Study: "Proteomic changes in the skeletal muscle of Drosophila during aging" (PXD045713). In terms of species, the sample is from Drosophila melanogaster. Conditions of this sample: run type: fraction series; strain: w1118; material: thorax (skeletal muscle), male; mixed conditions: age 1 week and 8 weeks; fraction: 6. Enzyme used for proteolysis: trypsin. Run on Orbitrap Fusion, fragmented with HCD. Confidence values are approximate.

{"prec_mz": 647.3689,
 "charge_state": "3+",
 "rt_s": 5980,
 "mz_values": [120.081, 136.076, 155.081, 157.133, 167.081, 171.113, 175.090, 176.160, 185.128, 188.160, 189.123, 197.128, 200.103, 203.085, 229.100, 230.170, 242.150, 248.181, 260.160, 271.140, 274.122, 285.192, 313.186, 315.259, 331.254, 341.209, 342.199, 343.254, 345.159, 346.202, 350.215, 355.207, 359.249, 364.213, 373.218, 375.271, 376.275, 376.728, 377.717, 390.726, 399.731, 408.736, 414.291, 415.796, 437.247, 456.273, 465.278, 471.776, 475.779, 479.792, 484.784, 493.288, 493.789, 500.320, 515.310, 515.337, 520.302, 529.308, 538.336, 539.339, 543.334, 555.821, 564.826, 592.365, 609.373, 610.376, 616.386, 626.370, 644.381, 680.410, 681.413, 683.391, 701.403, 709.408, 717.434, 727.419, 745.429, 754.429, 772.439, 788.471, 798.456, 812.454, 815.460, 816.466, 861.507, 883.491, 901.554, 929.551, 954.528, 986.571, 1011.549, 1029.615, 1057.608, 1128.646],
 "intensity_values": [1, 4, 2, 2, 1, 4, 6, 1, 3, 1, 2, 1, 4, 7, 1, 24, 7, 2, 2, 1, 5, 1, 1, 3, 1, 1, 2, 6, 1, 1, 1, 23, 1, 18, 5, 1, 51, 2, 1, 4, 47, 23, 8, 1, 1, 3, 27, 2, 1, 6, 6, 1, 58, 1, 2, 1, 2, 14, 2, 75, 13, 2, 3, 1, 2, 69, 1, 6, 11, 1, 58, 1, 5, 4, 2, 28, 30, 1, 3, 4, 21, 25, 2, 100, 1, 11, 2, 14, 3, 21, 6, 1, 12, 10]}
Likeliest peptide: (tmt)-IAETTALGAAMAAYK(tmt) (confident, 99%)
Molecular formula: C81[13C]8H148N18[15N]2O25S
Theoretical neutral mass: 1939.0854 Da
Explained intensity: 69%
Backbone bonds with an ion: 14 of 14
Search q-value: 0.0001
Interpreted peaks: 136.076 (imm(Y)); 157.133 (AL-CO internal); 171.113 (LG internal); 175.090 (AM-CO internal); 185.128 (AL internal); 200.103 (GAA internal); 203.085 (AM internal); 230.170 (tag ion); 242.150 (ALG internal); 274.122 (AAM internal); 313.186 (ALGA internal); 315.259 (a_1); 341.209 (y_4^2); 343.254 (b_1); 345.159 (AAMA internal); 359.249 (y_1-NH3); 376.275 (y_1); 414.291 (b_2); 515.337 (a_3); 539.339 (y_2); 543.334 (b_3); 592.365 (y_3-H2O); 610.376 (y_3); 616.386 (a_4); 626.370 (b_4-H2O); 644.381 (b_4); 681.413 (y_4); 717.434 (a_5); 727.419 (b_5-H2O); 745.429 (b_5); 788.471 (a_6); 798.456 (b_6-H2O); 812.454 (y_5); 816.466 (b_6); 883.491 (y_6); 901.554 (a_7); 929.551 (b_7); 954.528 (y_7); 986.571 (b_8); 1011.549 (y_8); 1029.615 (a_9); 1057.608 (b_9); 1128.646 (b_10)